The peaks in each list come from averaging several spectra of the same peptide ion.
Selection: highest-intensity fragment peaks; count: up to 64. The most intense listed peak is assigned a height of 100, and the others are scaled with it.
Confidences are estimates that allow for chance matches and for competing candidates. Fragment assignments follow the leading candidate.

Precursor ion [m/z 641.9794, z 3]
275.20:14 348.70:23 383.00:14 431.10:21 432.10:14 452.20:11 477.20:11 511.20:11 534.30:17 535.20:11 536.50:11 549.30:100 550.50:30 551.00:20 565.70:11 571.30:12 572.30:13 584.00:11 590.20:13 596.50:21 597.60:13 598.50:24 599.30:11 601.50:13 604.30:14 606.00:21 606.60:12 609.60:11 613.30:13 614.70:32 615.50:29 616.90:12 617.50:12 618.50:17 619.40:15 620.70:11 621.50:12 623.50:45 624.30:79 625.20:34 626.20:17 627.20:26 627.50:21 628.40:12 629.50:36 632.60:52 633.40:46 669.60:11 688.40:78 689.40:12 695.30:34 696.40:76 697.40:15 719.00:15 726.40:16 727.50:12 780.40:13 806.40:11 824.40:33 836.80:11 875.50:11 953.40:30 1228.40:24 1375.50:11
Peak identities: y4 549.30 | b12^2 688.40 | y5 696.40 | b7 695.30 | y6 or b8 824.40 | b11^2 614.70 | b9 953.40 | b11 1228.40 | y8^2 or b10^2 551.00 | y5 isotope 697.40 | y4^2 275.20 | y6-18 or b8-18 806.40 | b15^2 875.50 | b9^2 477.20 | b12 1375.50 | y3 452.20
Match: SPNSPIVEEFQFPYNR
Match confidence: 90%
Elemental formula: C88H126N22O27; Bonds covered: 6 of 15; Stretches of unproven order: S1-V7, F10-Q11, Y14-N15

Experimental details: Sample species: Rattus norvegicus. Fragment ions were generated by CID. Fragments were measured at unit resolution, so match them within 0.5 m/z.